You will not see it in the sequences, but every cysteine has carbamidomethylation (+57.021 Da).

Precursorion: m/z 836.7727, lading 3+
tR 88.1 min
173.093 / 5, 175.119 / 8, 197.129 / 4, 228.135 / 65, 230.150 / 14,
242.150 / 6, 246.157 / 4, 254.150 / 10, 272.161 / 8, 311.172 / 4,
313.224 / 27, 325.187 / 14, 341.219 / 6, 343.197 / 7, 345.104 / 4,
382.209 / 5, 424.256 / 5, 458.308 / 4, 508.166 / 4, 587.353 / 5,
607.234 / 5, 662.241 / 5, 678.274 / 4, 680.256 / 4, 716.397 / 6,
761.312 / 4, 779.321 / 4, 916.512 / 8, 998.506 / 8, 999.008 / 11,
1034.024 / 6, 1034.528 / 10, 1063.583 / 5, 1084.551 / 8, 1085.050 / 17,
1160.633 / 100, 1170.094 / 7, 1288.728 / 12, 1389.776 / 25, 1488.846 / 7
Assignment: VAGLTAGGDDYVTKPFSLEEVIAR
P(correct): 0.99
Other contenders: none in contention
Modifications: none | Calculated monoisotopic mass: 2507.2908 Da | Error: +2.2 ppm | Intensity explained: 86% | Measured neutral mass: 2507.296 Da | Order not fixed by the main ion series: V1-G3, G7-Y11, S17-L18, V21-I22
Peak identities: 173.093 [int(TA)], 175.119 [y1], 228.135 [b3], 230.150 [int(TK)], 242.150 [int(AGL)], 246.157 [y2], 254.150 [int(GLT-H2O)], 272.161 [int(GLT)], 313.224 [a4], 341.219 [b4], 343.197 [int(AGLT)], 345.104 [int(GGDD)], 424.256 [b5-H2O], 458.308 [y4], 587.353 [y5], 716.397 [y6], 916.512 [y8], 998.506 [y18(2+)], 999.008 [y18(2+) 13C], 1034.024 [y19(2+)], 1034.528 [y19(2+) 13C], 1063.583 [y9], 1084.551 [y20(2+)], 1085.050 [y20(2+) 13C], 1160.633 [y10], 1288.728 [y11], 1389.776 [y12], 1488.846 [y13]

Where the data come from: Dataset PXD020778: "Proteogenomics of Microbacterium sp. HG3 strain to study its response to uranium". Sample organism: Microbacterium sp. Conditions of this sample: strain: HG3. Proteolytic enzyme: trypsin. Instrument of acquisition: Q Exactive HF.